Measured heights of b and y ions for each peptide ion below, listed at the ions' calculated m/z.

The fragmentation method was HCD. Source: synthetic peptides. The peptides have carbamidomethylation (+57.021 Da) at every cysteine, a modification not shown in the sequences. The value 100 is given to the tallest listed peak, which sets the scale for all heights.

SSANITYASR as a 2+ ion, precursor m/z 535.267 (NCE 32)
175.071	14	b2
175.119	5	y1
246.108	4	b3
262.151	4	y2
333.188	9	y3
360.151	15	b4
473.235	5	b5
496.251	31	y4
597.299	100	y5
710.383	30	y6
808.384	2	b8
824.426	32	y7
895.463	20	y8

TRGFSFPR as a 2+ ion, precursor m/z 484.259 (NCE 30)
175.119	27	y1
258.156	14	b2
272.172	15	y2
315.178	2	b3
419.240	7	y3
433.735	14	y7^2
462.246	100	b4
506.272	18	y4
549.278	13	b5
653.341	10	y5
696.346	50	b6
710.362	77	y6
793.399	8	b7

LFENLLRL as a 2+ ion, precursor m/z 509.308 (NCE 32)
261.160	16	b2
288.203	9	y2
390.202	1	b3
401.287	13	y3
443.761	1	b7^2
452.766	1	y7^2
504.245	2	b4
514.371	9	y4
617.329	1	b5
628.414	38	y5
757.457	100	y6
904.525	38	y7

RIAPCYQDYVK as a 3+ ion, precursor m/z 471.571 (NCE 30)
147.113	25	y1
219.645	2	b4^2
246.181	8	y2
270.192	7	b2
299.660	2	b5^2
341.230	100	b3
409.245	12	y3
438.282	8	b4
488.216	2	y7^2
524.271	23	y4
536.742	6	y8^2
598.313	48	b5
652.330	23	y5
761.376	7	b6
815.393	33	y6
975.424	6	y7
1004.462	5	b8
1072.477	1	y8
1167.525	1	b9

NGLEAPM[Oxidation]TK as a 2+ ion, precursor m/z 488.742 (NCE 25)
147.113	2	y1
172.072	31	b2
246.628	2	y4^2
248.160	3	y2
285.156	50	b3
395.196	2	y3
403.210	6	y7^2
414.198	8	b4
431.721	2	y8^2
485.235	2	b5
492.249	40	y4
563.286	45	y5
692.328	100	y6
805.412	14	y7
862.434	6	y8

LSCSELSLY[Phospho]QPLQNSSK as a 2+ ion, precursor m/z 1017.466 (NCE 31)
147.113	8	y1
201.123	3	b2
234.145	4	y2
321.177	9	y3
361.154	3	b3
435.220	22	y4
563.278	22	y5
577.229	19	b5
690.313	7	b6
773.415	100	y7
890.429	3	b8
901.474	15	y8
1144.503	40	y9
1257.588	25	y10
1344.620	54	y11
1457.704	19	y12

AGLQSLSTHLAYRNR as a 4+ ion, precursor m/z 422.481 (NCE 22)
129.066	12	b2
242.150	32	b3
310.507	2	y7^3
344.190	2	y8^3
370.208	5	b4
373.200	15	y9^3
396.727	8	y6^2
410.895	15	y10^3
439.906	98	y11^3
457.241	5	b5
465.257	15	y7^2
482.592	67	y12^3
515.781	15	y8^2
520.286	32	y13^3
539.294	75	y14^3
559.297	85	y9^2
615.839	27	y10^2
659.355	100	y11^2
723.384	40	y12^2

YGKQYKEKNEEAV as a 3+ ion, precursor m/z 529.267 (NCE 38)
118.086	100	y1
189.123	40	y2
221.092	10	b2
349.187	21	b3
384.706	7	b6^2
477.246	50	b4
513.274	7	b8^2
570.296	14	b9^2
634.817	17	b10^2
640.309	19	b5
699.338	12	b11^2
711.865	10	y12^2
768.404	7	b6
818.389	7	y7
897.446	7	b7

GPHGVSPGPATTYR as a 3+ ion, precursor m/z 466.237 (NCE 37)
155.081	10	b2
175.119	26	y1
292.140	16	b3
316.661	7	b7^2
338.182	12	y2
345.172	5	b8^2
349.162	18	b4
354.687	18	y6^2
393.698	4	b9^2
439.230	26	y3
448.230	21	b5
535.262	48	b6
540.278	100	y4
611.315	98	y5
632.315	2	b7
689.337	56	b8
708.367	53	y6
765.389	42	y7
857.426	1	b10
862.442	2	y8

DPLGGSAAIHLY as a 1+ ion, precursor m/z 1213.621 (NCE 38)
213.087	19	b2
295.165	12	y2
326.171	14	b3
383.193	22	b4
432.224	54	y3
440.214	25	b5
527.246	33	b6
545.308	6	y4
598.283	52	b7
669.320	100	b8
782.404	24	b9
919.463	16	b10
1098.594	6	y11

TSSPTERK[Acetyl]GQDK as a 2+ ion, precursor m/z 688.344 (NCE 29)
147.113	20	y1
189.087	8	b2
262.140	17	y2
276.119	2	b3
373.172	2	b4
447.220	11	y4
502.262	2	y8^2
550.788	100	y9^2
594.304	96	y10^2
603.262	2	b6
615.292	8	b11^2
617.325	5	y5
637.820	27	y11^2
759.363	4	b7
773.426	13	y6
902.469	7	y7
929.469	8	b8
986.490	6	b9
1003.517	7	y8
1100.569	31	y9
1114.549	18	b10
1187.601	11	y10
1229.576	23	b11

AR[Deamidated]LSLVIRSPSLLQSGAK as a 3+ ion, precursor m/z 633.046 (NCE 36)
147.113	19	y1
218.150	11	y2
229.130	34	b2
275.171	18	y3
342.214	6	b3
362.203	32	y4
490.262	12	y5
572.328	7	y11^2
603.346	11	y6
628.870	27	y12^2
678.404	46	y13^2
716.430	3	y7
734.946	33	y14^2
778.462	100	y15^2
803.462	3	y8
835.004	75	y16^2
840.494	4	b16^2
900.515	8	y9
987.547	8	y10
1143.648	3	y11
1181.700	2	b11
1256.732	3	y12
1355.801	1	y13